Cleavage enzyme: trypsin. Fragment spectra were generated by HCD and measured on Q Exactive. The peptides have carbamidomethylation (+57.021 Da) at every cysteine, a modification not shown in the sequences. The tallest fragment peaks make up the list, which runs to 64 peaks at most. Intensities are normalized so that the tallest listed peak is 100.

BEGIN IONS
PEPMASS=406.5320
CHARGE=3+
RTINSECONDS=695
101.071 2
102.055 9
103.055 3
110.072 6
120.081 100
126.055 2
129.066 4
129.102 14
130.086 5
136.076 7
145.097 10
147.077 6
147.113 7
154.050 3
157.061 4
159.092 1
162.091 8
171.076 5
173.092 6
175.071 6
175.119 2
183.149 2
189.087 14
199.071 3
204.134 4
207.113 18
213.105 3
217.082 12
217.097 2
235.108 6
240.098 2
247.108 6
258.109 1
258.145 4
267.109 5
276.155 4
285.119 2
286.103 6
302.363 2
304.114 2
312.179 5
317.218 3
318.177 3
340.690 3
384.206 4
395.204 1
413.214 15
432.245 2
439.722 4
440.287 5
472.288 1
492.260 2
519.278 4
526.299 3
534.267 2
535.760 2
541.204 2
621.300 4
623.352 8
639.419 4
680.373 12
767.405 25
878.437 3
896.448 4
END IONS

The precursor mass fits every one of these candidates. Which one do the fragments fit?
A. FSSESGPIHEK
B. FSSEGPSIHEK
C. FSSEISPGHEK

A, i.e. FSSESGPIHEK.

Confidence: very high, 99%
Fragment assignments: 102.055 imm E, 110.072 imm H, 120.081 imm F, 129.102 y1-H2O, 130.086 y1-NH3, 147.077 internal-SS-CO, 147.113 y1, 157.061 internal-SS-H2O, 175.071 internal-SS, 189.087 internal-SE-CO, 199.071 internal-SE-H2O, 207.113 y3^2, 217.082 internal-SE, 217.097 b2-H2O, 235.108 b2, 258.145 y2-H2O, 267.109 internal-HE, 276.155 y2, 286.103 internal-SSE-H2O, 304.114 internal-SSE, 312.179 y5^2, 340.690 y6^2, 384.206 y7^2, 395.204 y3-H2O, 413.214 y3, 439.722 y8-H2O^2, 526.299 y4, 535.760 y10^2, 623.352 y5, 680.373 y6, 767.405 y7, 878.437 y8-H2O, 896.448 y8